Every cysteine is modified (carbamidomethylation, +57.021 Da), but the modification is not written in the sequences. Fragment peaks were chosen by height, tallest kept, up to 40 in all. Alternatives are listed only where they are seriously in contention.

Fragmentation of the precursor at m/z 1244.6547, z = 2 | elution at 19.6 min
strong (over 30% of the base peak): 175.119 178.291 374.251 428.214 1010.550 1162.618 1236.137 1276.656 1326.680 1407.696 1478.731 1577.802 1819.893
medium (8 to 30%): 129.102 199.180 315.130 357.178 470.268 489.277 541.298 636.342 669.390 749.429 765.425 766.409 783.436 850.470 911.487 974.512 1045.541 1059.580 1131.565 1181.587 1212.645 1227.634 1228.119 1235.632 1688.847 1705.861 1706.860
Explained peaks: y1 175.119 | y3 374.251 | y4 489.277 | y5 636.342 | y6 749.429 | y7 850.470 | y10 1162.618 | y11 1276.656 | y12 1407.696 | y13 1478.731 | y14 1577.802 | y15 1705.861 | y16 1819.893 | y17²⁺ 974.512 | y19²⁺ 1045.541 | y21²⁺ 1131.565 | b5 470.268 | b6 541.298 | b7 669.390 | b8 783.436 | b9 911.487 | b10 1010.550 | b12 1212.645 | b13 1326.680 | y15-NH3 1688.847 | b8-H2O 765.425 | b8-NH3 766.409 | a2 199.180 | precursor-H2O²⁺ 1235.632 | precursor-NH3²⁺ 1236.137 | internal-GDAA 315.130 | internal-IGDA 357.178 | y15 M+1 1706.860
Possible identities:
#1 LIGDAAKNQVAMNPTNTIFDAKR (confidence 99%)
Molecular formula: C107H178N32O34S; Monoisotopic mass: 2487.2904 Da; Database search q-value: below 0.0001; Residues the ladder does not order: G3-D4, P14-N16, A21-K22

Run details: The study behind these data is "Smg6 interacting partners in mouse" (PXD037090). Derived from Mus musculus. Conditions of this sample: material: chromatoid body from testis; genotype: Smg6 germ-cell conditional knockout (Ngn3-Cre); extract: DDX4 immunoprecipitation (chromatoid body isolation). The digestion used trypsin. Spectra from LTQ Orbitrap Elite, fragmentation method HCD.